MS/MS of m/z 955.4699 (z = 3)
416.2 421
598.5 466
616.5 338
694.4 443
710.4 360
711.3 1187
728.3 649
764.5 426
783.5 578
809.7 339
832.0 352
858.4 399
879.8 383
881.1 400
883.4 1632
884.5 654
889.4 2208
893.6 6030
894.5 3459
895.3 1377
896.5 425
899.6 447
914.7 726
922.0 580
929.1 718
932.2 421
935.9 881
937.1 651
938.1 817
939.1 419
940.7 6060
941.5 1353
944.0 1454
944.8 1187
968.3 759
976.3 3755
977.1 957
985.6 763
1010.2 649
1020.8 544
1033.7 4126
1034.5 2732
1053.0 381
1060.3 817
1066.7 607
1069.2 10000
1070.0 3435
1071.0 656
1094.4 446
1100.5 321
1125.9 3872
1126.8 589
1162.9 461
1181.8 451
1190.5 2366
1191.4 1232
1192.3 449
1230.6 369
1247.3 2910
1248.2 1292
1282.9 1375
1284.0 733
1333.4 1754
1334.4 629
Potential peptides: {"AQTANEIADAN(+0.98)FDFAAEIEESLKPIR": "likely"}
Precursor neutral mass: 2863.388 Da
Peaks accounted for: y14^2 809.7, y16^2 940.7, y17^2 976.3, y18^2 1033.7, y19^2 1069.2, y20^2 1125.9, y21^2 1190.5, y22^2 1247.3, y23^2 1282.9, y24^2 1333.4, y24^3 889.4, b7 728.3, b10 985.6, b11 1100.5, y9-18 1066.7, y19-18^2 1060.3, b7-18 710.4, b7-17 711.3, y15^2 or y24-18^3 883.4

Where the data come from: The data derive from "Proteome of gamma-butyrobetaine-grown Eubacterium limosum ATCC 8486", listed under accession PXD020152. Sample: Eubacterium limosum. Conditions of this sample: strain: ATCC 8486; genome: CP019962.1; material: cells; treatment: gamma-butyrobetaine as growth substrate; dose: 50 mM; medium: defined anaerobic low salt medium. Protease used: trypsin. Analysis was carried out on Orbitrap Fusion. Fragment masses are of low resolution, good to about 0.5 m/z.